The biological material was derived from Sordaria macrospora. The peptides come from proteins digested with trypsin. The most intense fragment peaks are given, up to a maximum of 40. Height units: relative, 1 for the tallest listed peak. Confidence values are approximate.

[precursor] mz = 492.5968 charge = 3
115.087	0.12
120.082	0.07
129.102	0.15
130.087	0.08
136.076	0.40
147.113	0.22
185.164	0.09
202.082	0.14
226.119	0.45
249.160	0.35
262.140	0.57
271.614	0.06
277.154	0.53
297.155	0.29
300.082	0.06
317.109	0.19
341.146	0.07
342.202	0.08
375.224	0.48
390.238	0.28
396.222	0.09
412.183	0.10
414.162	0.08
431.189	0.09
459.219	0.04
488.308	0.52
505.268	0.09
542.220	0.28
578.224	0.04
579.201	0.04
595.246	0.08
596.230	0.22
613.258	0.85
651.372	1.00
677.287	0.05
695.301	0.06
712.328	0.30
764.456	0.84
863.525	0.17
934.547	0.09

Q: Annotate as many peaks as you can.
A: 129.102 y1-H2O, 130.087 y1-NH3, 136.076 Y immonium, 147.113 y1, 202.082 b2, 226.119 internal-PQ, 249.160 internal-IY-CO, 262.140 y2, 277.154 internal-IY, 297.155 internal-PQA, 300.082 b3-NH3, 317.109 b3, 341.146 internal-DPQ, 342.202 internal-LID, 375.224 y3, 390.238 internal-IYL, 396.222 internal-PQAV, 412.183 internal-DPQA, 414.162 b4, 488.308 y4, 505.268 internal-YLID, 542.220 b5, 595.246 b6-H2O, 596.230 b6-NH3, 613.258 b6, 651.372 y5, 695.301 b7-NH3, 712.328 b7, 764.456 y6, 863.525 y7

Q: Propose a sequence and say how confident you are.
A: SNDPQAVIYLIDK
Confidence: confident

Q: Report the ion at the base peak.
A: m/z 651.372: y5, the last 5 residues (YLIDK), charge 1+.

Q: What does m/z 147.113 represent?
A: m/z 147.113 is labelled y1, which refers to the last residue (K), charge 1+.

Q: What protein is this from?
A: ADF-H domain-containing protein (SMACR_09273, A0A8S8ZI40), residues 28 to 40.